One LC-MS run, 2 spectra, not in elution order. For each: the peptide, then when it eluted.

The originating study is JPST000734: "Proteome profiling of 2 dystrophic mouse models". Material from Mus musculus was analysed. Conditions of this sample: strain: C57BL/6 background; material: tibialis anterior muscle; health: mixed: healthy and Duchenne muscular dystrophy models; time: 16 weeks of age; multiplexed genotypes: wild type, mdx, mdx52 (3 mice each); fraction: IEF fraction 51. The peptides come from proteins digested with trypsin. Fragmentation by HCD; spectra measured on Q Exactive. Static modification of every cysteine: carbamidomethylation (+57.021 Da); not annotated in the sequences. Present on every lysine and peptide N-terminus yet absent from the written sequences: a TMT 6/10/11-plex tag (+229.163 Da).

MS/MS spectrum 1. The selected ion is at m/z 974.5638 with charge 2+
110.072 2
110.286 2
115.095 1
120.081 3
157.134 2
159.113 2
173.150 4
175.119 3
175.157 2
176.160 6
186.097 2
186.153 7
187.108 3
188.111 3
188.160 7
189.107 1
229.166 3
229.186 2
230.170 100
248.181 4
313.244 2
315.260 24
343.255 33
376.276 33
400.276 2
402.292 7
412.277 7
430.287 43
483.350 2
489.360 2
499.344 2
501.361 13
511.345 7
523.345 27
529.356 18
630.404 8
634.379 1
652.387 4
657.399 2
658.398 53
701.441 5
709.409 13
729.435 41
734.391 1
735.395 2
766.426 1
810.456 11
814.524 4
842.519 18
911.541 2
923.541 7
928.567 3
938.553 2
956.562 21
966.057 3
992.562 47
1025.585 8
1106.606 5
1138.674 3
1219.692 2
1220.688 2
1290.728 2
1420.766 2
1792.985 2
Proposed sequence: LSVEALNS[Dehydrated]LTGEFK
Conf.: 0.90
Ion assignments: 120.081 imm(F), 159.113 internal-SV-CO, 187.108 internal-SV, 230.170 tag ion, 315.260 a1, 343.255 b1, 376.276 y1, 402.292 a2, 412.277 b2-H2O, 430.287 b2, 501.361 a3, 511.345 b3-H2O, 523.345 y2, 529.356 b3, 630.404 a4, 634.379 y3-H2O, 652.387 y3, 658.398 b4, 701.441 a5, 709.409 y4, 729.435 b5, 810.456 y5, 814.524 a6, 842.519 b6, 923.541 y6, 928.567 a7, 938.553 b7-H2O, 956.562 b7, 966.057 parent-NH3^2+, 992.562 y7, 1025.585 b8, 1106.606 y8, 1138.674 b9, 1219.692 y9, 1220.688 y9 13C, 1290.728 y10
RT (min): 58.1

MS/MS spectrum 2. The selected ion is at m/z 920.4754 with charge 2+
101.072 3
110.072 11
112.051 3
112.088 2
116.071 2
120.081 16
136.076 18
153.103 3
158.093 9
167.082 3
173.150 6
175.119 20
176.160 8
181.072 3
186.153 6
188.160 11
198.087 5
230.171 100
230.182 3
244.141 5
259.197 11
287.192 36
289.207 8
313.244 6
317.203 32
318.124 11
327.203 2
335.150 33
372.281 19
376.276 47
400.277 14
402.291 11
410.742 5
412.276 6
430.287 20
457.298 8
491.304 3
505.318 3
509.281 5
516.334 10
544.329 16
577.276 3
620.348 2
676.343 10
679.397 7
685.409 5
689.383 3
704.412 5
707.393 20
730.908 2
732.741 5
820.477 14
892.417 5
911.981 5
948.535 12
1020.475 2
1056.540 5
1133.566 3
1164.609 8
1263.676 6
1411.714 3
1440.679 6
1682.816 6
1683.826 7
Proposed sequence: GIGSYLQSEVIECR
Conf.: 0.99
Ion assignments: 101.072 imm(Q), 112.088 imm(R-NH3), 136.076 imm(Y), 158.093 y1-NH3, 175.119 y1, 230.171 tag ion, 259.197 a1, 287.192 b1, 318.124 y2-NH3, 335.150 y2, 372.281 a2, 400.277 b2, 457.298 b3, 516.334 a4, 544.329 b4, 577.276 y4, 676.343 y5, 679.397 a5, 689.383 b5-H2O, 707.393 b5, 820.477 b6, 892.417 y7, 948.535 b7, 1020.475 y8, 1133.566 y9, 1164.609 b9, 1263.676 b10, 1440.679 y12
RT (min): 50.1